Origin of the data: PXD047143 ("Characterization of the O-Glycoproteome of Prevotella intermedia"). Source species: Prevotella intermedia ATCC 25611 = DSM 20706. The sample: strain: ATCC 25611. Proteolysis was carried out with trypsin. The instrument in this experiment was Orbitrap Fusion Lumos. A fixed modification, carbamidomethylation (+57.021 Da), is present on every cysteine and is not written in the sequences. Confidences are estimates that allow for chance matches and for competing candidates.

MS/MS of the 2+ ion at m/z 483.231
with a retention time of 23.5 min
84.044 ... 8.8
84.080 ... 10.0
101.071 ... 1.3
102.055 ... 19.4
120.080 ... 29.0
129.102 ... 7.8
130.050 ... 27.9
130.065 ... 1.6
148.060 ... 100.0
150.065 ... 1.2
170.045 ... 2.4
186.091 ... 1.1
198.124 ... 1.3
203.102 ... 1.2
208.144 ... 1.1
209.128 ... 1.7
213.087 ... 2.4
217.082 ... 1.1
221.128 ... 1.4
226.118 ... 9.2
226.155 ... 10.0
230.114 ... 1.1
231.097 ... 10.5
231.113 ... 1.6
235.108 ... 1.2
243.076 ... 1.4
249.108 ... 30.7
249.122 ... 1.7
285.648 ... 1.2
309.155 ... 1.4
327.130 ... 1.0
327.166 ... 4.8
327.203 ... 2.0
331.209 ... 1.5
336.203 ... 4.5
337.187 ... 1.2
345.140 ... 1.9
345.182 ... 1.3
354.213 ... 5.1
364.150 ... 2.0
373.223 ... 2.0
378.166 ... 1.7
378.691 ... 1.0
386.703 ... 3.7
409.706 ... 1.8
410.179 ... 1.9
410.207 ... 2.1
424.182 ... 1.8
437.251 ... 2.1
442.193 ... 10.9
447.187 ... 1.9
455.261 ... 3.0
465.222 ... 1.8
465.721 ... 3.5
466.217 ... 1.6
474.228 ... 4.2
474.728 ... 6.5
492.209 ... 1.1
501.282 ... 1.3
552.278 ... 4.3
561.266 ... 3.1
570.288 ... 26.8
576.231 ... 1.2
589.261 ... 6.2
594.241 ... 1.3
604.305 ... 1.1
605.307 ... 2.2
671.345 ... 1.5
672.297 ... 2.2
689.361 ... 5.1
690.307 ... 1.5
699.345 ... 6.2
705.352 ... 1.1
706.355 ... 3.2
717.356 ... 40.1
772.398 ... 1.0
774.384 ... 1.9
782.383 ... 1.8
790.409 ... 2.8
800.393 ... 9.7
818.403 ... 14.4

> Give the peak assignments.
y1+ +E 148.060, y2+ +T 249.108, b2+ +KP 226.155, b3+ +Q 354.213, b4+ +T 455.261, b5+ +D 570.288, b5++ 285.648, b6+ +F 717.356, b7+ +T 818.403, b7++ 409.706, y1-H2O+ 130.050, y2-H2O+ 231.097, y3-H2O+ 378.166, y5-H2O+ 594.241, b2-H2O+ 208.144, b2-NH3+ 209.128, b3-H2O+ 336.203, b3-NH3+ 337.187, b4-H2O+ 437.251, b5-H2O+ 552.278, b6-H2O+ 699.345, b7-H2O+ 800.393, a6+ 689.361, a7+ 790.409, precursor-H2O++ 474.228, int(PQ-CO) 198.124, int(TD) 217.082, int(FT-CO) 221.128, int(PQ) 226.118, int(QT) 230.114, int(FT-H2O) 231.113, int(FT) 249.122, int(PQT-H2O) 309.155, int(QTD-H2O) 327.130, int(PQT) 327.166, int(QTD) 345.140, int(TDF) 364.150, int(PQTD) 442.193, int(QTDF) 492.209, int(PQTDF) 589.261, int(PQTDFT) 690.307, E-H2O immonium 84.044, K-NH3 immonium 84.080, Q immonium 101.071, E immonium 102.055, F immonium 120.080

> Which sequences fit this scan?
#1 KPQTDFTE	near certain, 99%

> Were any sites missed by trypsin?
The peptide contains none.